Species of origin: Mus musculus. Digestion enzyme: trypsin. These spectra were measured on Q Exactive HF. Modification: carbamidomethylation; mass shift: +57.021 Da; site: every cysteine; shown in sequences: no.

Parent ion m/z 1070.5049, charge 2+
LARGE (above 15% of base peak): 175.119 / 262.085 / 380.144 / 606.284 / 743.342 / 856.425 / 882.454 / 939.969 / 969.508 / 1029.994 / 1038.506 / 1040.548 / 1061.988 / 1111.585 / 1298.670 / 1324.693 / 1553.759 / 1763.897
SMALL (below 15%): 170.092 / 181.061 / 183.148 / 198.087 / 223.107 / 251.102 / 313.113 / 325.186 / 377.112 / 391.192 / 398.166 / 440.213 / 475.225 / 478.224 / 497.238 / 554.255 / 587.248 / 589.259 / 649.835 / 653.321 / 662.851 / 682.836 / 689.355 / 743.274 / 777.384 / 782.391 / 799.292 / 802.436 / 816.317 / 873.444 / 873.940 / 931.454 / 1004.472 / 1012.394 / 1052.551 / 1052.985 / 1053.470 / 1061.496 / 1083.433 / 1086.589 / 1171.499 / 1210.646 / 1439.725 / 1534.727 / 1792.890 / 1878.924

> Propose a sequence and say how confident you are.
#1 NM[Oxidation]DPLNDNVAALLHQSTDR (99%)

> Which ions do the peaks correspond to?
y1	175.119
y3	391.192
y4	478.224
y5	606.284
y6	743.342
y7	856.425
y8	969.508
y9	1040.548
y10	1111.585
y11	1210.646
y12	1324.693
y12 2+	662.851
y13	1439.725
y14	1553.759
y14 2+	777.384
y16	1763.897
y16 2+	882.454
y17	1878.924
y17 2+	939.969
b2	262.085
b3	377.112
b5	587.248
b7	816.317
b11	1171.499
b14	1534.727
y5-NH3	589.259
y16-H2O 2+	873.444
y16-NH3 2+	873.940
y17-NH3 2+	931.454
y18-H2O 2+	1004.472
b2-CH4SO	198.087
b3-CH4SO	313.113
b7-NH3	799.292
b9-NH3	1012.394
b10-NH3	1083.433
precursor-CH4SO 2+	1038.506
precursor-H2O 2+	1061.496
precursor-NH3 2+	1061.988
int(PLN)	325.186
int(DPLN)	440.213
int(PLNDN)	554.255
int(PLNDNV)	653.321

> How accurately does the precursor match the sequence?
Compared with the calculated m/z (1070.5080), the error amounts to -2.9 ppm.

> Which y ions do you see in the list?
y1, y3, y4, y5, y6, y7, y8, y9, y10, y11, y12, y13, y14, y16 and y17.

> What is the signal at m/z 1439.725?
What appears at m/z 1439.725 is y13, namely the last 13 residues (DNVAALLHQSTDR), charge 1+.

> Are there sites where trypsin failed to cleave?
None.